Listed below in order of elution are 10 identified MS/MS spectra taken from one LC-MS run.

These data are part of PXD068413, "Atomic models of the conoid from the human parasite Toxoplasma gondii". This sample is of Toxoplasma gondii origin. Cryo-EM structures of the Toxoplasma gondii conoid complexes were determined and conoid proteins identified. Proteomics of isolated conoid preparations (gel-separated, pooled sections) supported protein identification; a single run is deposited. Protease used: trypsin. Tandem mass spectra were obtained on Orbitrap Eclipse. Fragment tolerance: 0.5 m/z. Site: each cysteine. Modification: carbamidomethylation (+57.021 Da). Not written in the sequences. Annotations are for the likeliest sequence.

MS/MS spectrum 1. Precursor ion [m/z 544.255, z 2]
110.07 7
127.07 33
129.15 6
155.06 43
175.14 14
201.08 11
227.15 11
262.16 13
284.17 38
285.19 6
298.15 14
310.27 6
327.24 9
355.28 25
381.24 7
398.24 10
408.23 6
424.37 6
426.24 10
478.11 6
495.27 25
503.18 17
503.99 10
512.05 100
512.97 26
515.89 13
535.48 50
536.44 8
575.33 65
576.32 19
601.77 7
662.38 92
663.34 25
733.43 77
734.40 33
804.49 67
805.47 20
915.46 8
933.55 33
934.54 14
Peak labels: 175.14 (y1), 262.16 (y2), 575.33 (y5), 662.38 (y6), 733.43 (y7), 804.49 (y8), 933.55 (y9), 515.89 (y10++), 155.06 (b2), 284.17 (b3), 355.28 (b4), 426.24 (b5), 915.46 (y9-H2O), 408.23 (b5-H2O), 495.27 (b6-H2O), 127.07 (a2), 327.24 (a4), 398.24 (a5), 535.48 (prec-H2O++), 576.32 (y5 iso1), 663.34 (y6 iso1), 734.40 (y7 iso1), 805.47 (y8 iso1), 934.54 (y9 iso1)
Top candidate: GPEAASPSESR - near certain, 99%
Backbone bonds with an ion: 8 of 10 | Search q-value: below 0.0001

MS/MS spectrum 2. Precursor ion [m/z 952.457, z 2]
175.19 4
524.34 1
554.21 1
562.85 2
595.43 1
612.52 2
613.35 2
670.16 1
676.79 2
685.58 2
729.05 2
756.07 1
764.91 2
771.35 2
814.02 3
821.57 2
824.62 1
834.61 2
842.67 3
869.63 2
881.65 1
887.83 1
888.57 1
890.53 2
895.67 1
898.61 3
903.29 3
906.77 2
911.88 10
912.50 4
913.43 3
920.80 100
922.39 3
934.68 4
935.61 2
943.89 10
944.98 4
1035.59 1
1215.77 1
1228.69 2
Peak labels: 175.19 (y1), 612.52 (y5), 869.63 (y7), 685.58 (y11++), 943.89 (prec-H2O++)
Top candidate: ATGM[Oxidation]ASHYAEQEAPLRR - very likely, 90%
Backbone bonds with an ion: 4 of 16 | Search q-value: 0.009

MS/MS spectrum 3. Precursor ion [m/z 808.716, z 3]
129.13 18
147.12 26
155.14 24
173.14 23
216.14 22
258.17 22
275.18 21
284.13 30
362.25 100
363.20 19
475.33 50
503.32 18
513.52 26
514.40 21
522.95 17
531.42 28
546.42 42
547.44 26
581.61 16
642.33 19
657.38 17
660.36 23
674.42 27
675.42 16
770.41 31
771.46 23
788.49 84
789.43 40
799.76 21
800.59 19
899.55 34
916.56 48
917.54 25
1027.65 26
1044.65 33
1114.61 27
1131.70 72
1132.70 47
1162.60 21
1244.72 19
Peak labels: 147.12 (y1), 275.18 (y2), 362.25 (y3), 475.33 (y4), 546.42 (y5), 674.42 (y6), 788.49 (y7), 916.56 (y8), 1044.65 (y9), 522.95 (y9++), 1131.70 (y10), 1244.72 (y11), 173.14 (b2), 531.42 (b5), 660.36 (b6), 129.13 (y1-H2O), 258.17 (y2-NH3), 899.55 (y8-NH3), 1027.65 (y9-NH3), 1114.61 (y10-NH3), 155.14 (b2-H2O), 284.13 (b3-H2O), 642.33 (b6-H2O), 770.41 (b7-H2O), 1162.60 (b11-H2O), 503.32 (a5), 657.38 (y6-NH3 or y12-H2O++), 363.20 (y3 iso1), 789.43 (y7 iso1), 917.54 (y8 iso1), 1132.70 (y10 iso1)
Top candidate: ATETQEQSM[Oxidation]ASLSQQNQALSQK - near certain, 99%
Backbone bonds with an ion: 14 of 21 | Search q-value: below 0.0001

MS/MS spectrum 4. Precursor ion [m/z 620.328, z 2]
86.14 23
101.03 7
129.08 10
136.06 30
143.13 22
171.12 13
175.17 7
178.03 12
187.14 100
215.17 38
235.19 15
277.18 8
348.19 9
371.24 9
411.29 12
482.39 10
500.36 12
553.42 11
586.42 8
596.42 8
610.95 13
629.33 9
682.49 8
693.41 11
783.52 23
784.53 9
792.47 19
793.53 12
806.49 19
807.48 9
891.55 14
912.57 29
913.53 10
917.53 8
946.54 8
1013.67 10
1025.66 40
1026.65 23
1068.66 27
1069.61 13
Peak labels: 411.29 (y3), 482.39 (y4), 553.42 (y5), 277.18 (y5++), 682.49 (y6), 783.52 (y7), 912.57 (y8), 1025.66 (y9), 215.17 (b2), 187.14 (a2), 86.14 (Imm-L/I), 136.06 (Imm-Y), 784.53 (y7 iso1), 913.53 (y8 iso1), 1026.65 (y9 iso1)
Top candidate: TILETEAAYTK - near certain, 99%
Backbone bonds with an ion: 7 of 10 | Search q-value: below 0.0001

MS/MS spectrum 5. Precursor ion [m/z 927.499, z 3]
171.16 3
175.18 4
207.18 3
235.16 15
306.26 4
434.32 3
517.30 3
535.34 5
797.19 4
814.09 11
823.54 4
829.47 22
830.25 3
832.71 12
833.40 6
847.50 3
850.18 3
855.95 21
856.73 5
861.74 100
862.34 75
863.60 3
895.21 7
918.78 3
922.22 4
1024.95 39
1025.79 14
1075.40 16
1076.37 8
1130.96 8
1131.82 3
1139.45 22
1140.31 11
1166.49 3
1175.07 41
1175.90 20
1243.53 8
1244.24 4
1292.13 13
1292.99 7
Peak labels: 175.18 (y1), 797.19 (y15++), 1024.95 (y19++), 1075.40 (y20++), 1139.45 (y21++), 1175.07 (y22++), 1243.53 (y23++), 829.47 (y23+++), 1292.13 (y24++), 171.16 (a2), 861.74 (y16++ or y24+++)
Top candidate: VVPHAQTPTQEASHSTGAEVLRPLVR - very likely, 90%
Backbone bonds with an ion: 8 of 25 | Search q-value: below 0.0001

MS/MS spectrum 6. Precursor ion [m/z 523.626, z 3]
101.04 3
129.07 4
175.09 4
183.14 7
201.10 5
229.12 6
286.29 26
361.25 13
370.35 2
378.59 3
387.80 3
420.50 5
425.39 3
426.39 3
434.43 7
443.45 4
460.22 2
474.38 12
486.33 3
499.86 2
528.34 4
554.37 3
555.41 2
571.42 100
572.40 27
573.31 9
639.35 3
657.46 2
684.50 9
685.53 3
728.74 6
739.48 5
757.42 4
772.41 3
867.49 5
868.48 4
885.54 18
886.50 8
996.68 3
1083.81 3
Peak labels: 175.09 (y1), 361.25 (y3), 474.38 (y4), 571.42 (y5), 286.29 (y5++), 684.50 (y6), 996.68 (y9), 229.12 (b2), 486.33 (b4), 757.42 (b7), 885.54 (b8), 443.45 (b8++), 499.86 (b9++), 554.37 (y5-NH3), 739.48 (b7-H2O), 370.35 (b7-H2O++), 867.49 (b8-H2O), 639.35 (b12-H2O++), 201.10 (a2), 572.40 (y5 iso1), 685.53 (y6 iso1), 886.50 (b8 iso1)
Top candidate: LDEKSPSQLPISVR - near certain, 99%
Backbone bonds with an ion: 9 of 13 | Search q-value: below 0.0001

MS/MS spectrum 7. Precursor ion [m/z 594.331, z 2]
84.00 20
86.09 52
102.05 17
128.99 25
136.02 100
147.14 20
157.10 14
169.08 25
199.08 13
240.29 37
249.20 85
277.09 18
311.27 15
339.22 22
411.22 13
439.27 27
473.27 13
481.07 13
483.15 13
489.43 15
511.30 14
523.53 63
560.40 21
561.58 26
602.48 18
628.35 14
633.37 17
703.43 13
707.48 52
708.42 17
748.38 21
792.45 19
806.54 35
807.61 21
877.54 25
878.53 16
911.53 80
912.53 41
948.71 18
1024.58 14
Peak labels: 489.43 (y4), 560.40 (y5), 707.48 (y6), 806.54 (y7), 877.54 (y8), 439.27 (y8++), 948.71 (y9), 523.53 (y10++), 240.29 (b3), 311.27 (b4), 628.35 (b7), 157.10 (y1-H2O), 708.42 (y6 iso1), 807.61 (y7 iso1), 878.53 (y8 iso1)
Top candidate: AAPAAVFASVQR - near certain, 99%
Backbone bonds with an ion: 7 of 11 | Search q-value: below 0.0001

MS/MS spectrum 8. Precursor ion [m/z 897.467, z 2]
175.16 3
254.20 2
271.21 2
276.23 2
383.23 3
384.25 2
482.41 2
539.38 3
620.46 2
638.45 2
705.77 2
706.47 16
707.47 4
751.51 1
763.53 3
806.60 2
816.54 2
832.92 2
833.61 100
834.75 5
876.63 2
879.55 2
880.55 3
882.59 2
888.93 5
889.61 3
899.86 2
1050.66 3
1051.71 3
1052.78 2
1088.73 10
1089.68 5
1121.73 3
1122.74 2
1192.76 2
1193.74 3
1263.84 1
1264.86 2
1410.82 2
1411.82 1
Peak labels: 175.16 (y1), 276.23 (y2), 706.47 (y6), 1410.82 (y13), 271.21 (b2), 876.63 (b8), 1088.73 (b10), 254.20 (b2-NH3), 707.47 (y6 iso1), 1089.68 (b10 iso1), 1411.82 (y13 iso1)
Top candidate: NRLPPLANPDGPFETR - very likely, 90%
Backbone bonds with an ion: 6 of 15 | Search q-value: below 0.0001

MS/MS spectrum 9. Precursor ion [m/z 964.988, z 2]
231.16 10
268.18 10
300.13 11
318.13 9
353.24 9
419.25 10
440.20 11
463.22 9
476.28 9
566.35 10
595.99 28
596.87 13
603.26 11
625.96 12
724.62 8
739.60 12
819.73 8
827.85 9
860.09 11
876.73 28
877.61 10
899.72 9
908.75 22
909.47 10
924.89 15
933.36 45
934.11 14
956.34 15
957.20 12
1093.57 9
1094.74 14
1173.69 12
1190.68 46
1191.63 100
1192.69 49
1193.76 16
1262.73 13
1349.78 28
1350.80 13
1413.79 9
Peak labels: 419.25 (y4), 566.35 (y5), 739.60 (y12++), 860.09 (y15++), 908.75 (y16++), 268.18 (b3), 625.96 (b11++), 353.24 (a4)
Top candidate: IPGLAHFTEHM[Oxidation]LFQGSK - near certain, 99%
Backbone bonds with an ion: 7 of 16 | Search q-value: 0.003

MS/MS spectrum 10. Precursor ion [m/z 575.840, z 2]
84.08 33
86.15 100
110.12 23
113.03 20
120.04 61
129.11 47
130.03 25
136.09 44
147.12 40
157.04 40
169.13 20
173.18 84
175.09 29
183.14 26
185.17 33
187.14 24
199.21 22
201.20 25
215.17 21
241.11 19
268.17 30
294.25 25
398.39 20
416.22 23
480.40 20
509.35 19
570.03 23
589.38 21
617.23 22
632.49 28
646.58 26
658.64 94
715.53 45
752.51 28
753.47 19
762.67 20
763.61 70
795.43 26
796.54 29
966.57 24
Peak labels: 147.12 (y1), 589.38 (y5), 752.51 (y6), 966.57 (y8), 185.17 (b2), 129.11 (y1-H2O), 268.17 (b3-H2O), 157.04 (a2), 136.09 (Imm-Y)
Top candidate: LATLYEIVTK - very likely, 90%
Backbone bonds with an ion: 4 of 9 | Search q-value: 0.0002